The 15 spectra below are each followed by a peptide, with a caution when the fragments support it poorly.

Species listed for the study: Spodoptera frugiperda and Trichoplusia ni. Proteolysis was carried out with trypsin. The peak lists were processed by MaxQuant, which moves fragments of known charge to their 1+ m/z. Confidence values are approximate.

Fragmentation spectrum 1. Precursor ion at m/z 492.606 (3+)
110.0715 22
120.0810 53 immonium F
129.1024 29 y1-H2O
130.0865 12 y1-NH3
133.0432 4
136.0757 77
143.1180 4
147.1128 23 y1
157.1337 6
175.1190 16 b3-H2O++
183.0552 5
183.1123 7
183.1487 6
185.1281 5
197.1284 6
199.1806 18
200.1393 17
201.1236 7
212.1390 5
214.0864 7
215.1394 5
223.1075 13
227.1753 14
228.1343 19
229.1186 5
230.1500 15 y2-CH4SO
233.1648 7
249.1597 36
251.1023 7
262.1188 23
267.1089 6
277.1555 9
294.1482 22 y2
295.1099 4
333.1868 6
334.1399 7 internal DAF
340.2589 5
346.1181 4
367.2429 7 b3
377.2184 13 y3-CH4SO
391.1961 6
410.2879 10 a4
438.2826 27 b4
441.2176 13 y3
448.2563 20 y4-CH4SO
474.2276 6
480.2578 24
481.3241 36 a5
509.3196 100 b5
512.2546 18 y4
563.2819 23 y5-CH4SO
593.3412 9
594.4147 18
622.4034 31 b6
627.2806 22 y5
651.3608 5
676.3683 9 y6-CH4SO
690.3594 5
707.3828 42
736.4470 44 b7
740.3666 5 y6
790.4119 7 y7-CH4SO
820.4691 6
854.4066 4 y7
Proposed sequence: RPLAALNLDAFM[Oxidation]K 99%

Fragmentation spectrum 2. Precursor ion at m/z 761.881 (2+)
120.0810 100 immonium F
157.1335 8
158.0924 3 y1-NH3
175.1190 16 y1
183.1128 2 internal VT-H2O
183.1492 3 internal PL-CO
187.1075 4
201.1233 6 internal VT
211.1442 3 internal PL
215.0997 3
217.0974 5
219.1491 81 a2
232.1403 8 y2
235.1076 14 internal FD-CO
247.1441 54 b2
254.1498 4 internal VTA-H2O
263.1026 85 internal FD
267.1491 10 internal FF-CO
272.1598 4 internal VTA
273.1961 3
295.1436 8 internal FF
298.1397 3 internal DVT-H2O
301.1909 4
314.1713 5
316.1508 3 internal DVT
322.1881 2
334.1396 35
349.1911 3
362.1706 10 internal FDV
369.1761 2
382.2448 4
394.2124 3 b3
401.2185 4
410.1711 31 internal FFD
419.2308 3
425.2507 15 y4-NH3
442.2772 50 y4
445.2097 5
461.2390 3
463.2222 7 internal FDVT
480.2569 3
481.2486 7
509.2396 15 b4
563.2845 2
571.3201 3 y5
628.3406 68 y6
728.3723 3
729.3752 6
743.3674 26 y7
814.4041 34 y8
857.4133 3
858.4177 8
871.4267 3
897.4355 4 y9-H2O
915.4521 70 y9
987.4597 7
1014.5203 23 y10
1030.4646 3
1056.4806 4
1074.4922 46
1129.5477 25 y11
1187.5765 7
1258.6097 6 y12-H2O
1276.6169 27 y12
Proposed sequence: VFFDVTADGEPLGR 99%

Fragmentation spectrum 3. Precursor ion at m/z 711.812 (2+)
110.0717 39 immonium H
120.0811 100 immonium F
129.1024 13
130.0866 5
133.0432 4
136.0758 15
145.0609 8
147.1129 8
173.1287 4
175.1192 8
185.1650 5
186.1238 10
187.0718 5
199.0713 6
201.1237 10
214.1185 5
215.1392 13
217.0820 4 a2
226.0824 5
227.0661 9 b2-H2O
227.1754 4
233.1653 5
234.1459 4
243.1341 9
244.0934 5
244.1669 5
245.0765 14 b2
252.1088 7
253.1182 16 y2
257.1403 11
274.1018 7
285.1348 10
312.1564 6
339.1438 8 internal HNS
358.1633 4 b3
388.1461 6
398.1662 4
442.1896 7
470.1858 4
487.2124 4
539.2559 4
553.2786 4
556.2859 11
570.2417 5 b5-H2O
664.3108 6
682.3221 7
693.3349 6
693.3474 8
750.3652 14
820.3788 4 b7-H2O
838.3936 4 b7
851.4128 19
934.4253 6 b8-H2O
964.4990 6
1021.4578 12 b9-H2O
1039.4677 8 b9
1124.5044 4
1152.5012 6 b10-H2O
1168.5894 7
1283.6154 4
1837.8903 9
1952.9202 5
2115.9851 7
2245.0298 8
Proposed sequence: EDIETLHNSMFS 99%

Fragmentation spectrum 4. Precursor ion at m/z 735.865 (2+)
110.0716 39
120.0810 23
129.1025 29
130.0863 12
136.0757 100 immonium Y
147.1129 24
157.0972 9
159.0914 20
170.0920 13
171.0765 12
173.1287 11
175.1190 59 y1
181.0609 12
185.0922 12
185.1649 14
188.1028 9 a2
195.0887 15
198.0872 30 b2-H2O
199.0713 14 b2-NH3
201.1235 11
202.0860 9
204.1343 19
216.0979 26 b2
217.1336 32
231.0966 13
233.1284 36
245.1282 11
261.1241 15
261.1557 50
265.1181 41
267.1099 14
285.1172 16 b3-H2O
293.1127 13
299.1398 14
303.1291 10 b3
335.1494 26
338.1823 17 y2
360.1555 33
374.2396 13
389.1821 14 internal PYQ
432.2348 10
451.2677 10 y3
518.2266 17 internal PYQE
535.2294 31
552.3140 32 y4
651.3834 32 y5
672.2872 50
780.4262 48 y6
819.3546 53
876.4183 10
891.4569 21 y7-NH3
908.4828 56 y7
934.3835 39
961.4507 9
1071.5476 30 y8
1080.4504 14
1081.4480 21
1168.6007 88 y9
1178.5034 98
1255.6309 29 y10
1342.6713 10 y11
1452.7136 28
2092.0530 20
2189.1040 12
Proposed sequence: QSSPYQEVTIYR 99%

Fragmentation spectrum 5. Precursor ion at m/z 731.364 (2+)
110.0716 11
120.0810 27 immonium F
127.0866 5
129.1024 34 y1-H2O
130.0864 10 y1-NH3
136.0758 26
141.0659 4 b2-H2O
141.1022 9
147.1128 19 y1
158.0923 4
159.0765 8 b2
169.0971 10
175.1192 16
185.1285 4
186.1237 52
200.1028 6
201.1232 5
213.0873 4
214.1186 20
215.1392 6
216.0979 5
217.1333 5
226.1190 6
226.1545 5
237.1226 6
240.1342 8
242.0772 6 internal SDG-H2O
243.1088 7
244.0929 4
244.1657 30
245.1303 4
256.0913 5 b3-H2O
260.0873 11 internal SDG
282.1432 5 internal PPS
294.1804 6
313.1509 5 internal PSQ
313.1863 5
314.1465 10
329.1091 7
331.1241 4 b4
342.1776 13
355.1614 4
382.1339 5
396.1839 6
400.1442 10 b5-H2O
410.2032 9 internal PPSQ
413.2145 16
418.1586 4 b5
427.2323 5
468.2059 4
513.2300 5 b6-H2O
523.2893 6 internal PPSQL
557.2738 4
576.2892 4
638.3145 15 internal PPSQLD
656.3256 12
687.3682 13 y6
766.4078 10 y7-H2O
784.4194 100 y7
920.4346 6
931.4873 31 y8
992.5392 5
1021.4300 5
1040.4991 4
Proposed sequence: ASDGSIFPPSQLDK 99%

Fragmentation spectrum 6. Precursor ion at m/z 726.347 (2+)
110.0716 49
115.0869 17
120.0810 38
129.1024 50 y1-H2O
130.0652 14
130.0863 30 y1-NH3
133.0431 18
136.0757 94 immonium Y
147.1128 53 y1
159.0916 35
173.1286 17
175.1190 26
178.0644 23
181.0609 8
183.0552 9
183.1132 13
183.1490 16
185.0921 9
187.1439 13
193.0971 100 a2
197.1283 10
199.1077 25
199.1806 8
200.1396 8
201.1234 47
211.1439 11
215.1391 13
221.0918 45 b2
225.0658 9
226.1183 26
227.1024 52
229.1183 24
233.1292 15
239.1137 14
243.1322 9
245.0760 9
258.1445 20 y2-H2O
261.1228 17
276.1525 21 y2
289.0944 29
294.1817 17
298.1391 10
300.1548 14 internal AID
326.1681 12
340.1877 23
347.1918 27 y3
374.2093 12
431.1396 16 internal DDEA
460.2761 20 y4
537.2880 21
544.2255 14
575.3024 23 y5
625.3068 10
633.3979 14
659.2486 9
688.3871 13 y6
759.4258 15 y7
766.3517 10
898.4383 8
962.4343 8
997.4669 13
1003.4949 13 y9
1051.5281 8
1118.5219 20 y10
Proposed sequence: GYLDDEAIDIAEK 99%

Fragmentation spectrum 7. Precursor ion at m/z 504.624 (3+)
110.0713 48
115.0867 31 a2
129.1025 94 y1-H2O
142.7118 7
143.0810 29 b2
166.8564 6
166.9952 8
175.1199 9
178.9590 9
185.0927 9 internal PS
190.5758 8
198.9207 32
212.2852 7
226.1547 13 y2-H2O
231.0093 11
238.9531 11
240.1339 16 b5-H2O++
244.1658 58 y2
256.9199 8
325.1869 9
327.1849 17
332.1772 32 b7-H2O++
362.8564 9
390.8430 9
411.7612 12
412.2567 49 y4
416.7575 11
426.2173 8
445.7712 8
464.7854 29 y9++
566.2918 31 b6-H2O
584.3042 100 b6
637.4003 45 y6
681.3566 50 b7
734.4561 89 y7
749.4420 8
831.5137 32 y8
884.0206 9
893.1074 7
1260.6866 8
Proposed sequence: AAEKPSPPPPKPAPK 99%

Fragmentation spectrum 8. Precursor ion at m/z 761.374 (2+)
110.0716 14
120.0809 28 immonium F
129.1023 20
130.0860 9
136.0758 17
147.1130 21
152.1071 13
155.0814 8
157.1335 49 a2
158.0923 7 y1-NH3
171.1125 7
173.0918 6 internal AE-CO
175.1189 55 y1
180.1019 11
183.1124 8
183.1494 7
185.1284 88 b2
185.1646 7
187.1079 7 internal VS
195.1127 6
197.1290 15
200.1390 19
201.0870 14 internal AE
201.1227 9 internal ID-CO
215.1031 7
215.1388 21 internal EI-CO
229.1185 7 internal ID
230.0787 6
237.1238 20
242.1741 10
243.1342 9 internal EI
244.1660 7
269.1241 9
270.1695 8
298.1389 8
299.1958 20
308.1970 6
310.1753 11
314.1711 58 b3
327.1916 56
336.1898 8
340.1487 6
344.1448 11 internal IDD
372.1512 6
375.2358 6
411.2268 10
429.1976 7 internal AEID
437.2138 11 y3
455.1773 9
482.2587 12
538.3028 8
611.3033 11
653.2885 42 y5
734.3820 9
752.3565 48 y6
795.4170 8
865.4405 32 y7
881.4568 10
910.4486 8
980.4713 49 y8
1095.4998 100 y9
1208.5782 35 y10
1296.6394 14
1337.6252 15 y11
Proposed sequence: LAEIDDIVSEFDR 65%; else IAEIDDIVSEFDR 30%
Leucine and isoleucine cannot be told apart here.

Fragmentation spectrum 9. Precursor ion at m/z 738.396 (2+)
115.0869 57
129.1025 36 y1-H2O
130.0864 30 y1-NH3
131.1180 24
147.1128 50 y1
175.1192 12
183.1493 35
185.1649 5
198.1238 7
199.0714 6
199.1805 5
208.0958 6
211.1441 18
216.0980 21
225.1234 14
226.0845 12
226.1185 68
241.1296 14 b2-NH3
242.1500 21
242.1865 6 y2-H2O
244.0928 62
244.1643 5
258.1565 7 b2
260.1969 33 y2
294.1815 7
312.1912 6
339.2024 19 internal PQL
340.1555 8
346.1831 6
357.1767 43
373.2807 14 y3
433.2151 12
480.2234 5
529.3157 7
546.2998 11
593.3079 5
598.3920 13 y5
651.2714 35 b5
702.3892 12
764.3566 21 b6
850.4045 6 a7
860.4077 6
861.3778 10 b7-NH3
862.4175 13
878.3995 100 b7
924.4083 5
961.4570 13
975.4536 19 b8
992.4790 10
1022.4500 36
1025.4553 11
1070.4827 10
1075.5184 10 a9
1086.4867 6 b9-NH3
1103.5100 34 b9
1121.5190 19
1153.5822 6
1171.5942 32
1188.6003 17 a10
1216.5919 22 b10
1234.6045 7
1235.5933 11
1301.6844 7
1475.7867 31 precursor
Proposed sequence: TRYDDINPQLLK 99%

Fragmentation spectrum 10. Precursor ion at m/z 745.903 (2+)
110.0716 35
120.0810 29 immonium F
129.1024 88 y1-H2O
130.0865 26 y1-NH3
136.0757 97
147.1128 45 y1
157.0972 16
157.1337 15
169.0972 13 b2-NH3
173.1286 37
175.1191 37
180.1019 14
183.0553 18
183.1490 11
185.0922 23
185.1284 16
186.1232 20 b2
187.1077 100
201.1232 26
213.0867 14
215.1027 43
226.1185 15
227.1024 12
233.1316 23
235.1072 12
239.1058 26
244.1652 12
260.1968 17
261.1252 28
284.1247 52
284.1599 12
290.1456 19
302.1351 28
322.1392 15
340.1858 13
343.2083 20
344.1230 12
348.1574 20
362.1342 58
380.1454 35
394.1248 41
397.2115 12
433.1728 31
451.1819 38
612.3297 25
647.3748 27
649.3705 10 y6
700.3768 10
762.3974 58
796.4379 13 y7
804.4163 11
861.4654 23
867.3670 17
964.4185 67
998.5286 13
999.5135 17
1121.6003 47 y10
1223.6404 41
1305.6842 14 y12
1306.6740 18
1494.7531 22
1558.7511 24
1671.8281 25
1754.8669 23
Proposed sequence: GKPSPDIFFVAANK 90%

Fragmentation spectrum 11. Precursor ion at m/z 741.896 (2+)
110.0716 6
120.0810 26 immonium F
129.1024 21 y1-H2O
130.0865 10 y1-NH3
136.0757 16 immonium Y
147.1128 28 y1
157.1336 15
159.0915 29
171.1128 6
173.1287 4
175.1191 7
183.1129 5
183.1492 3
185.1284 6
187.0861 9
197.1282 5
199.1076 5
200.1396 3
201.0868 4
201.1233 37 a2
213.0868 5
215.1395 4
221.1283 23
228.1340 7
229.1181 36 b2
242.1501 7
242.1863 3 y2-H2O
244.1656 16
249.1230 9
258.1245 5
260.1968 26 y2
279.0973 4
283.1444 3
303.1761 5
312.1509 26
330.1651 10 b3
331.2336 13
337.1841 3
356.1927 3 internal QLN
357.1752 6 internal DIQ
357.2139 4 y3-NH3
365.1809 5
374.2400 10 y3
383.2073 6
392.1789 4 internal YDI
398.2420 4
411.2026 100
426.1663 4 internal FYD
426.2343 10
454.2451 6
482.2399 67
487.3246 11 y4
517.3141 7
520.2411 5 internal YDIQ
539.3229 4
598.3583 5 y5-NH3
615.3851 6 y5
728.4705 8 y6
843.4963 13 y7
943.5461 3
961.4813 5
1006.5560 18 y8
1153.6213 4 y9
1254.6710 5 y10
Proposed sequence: VETFYDIQLNIK 99%

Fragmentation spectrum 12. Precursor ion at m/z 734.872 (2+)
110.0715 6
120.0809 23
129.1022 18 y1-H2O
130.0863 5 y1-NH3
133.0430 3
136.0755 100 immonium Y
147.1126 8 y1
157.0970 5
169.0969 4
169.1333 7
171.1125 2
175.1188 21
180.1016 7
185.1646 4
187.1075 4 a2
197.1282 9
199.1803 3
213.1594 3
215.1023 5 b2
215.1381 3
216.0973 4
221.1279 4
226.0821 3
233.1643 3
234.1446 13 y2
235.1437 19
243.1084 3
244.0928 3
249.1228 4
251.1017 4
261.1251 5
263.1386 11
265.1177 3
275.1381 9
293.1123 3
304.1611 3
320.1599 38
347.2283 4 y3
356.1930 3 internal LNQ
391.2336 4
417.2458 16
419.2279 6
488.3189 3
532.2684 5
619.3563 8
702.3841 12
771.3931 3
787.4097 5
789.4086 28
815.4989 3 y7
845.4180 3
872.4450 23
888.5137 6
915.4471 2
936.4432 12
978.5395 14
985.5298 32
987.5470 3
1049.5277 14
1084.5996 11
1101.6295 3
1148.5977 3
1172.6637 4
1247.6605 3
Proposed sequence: VDYEM[Oxidation]LNQLISK 90%

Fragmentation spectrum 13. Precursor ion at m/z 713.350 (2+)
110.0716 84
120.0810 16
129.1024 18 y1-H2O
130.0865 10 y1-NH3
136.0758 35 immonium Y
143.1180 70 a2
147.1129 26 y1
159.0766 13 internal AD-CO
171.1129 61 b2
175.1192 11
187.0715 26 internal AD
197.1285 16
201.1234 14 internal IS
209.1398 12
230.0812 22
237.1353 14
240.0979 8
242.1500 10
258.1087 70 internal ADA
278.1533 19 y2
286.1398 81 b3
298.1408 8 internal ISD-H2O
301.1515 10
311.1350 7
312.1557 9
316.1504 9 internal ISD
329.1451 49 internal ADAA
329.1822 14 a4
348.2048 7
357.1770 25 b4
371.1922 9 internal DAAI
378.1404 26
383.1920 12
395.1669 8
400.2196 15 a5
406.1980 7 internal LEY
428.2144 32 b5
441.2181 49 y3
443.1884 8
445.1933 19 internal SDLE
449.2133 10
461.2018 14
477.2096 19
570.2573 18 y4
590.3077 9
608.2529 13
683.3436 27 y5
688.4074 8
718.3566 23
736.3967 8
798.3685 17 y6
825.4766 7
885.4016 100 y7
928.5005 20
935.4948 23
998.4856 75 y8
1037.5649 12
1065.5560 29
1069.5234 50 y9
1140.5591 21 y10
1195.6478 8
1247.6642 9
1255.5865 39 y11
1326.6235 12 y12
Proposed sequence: VADAAISDLEYMK 99%

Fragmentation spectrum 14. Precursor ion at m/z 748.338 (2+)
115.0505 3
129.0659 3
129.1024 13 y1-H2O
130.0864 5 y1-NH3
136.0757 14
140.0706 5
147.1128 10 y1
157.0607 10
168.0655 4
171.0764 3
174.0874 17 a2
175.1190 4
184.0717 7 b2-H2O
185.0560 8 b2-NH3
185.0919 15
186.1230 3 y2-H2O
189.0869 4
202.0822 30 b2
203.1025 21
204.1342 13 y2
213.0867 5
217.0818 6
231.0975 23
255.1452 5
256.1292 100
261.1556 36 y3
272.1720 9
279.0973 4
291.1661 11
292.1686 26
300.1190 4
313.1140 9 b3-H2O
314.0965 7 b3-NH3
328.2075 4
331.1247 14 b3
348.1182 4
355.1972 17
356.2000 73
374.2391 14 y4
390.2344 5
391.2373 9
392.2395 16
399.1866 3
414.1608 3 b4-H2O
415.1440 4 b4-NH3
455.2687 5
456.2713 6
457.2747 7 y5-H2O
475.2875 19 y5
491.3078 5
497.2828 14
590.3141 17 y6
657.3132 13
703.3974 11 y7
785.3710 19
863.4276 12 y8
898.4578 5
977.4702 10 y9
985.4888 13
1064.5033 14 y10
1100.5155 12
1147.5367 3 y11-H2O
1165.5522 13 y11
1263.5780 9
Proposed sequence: NSETSNC[Carbamidomethyl]LDTLGGK 99%

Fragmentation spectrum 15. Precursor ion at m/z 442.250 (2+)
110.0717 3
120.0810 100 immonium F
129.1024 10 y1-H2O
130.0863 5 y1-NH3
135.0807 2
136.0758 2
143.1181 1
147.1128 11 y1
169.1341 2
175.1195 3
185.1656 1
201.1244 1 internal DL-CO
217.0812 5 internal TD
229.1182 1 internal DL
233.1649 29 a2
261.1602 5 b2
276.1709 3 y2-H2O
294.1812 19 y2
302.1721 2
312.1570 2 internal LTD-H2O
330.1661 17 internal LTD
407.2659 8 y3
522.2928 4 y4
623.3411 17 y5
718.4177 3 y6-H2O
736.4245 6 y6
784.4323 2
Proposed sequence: FLTDLFK 99%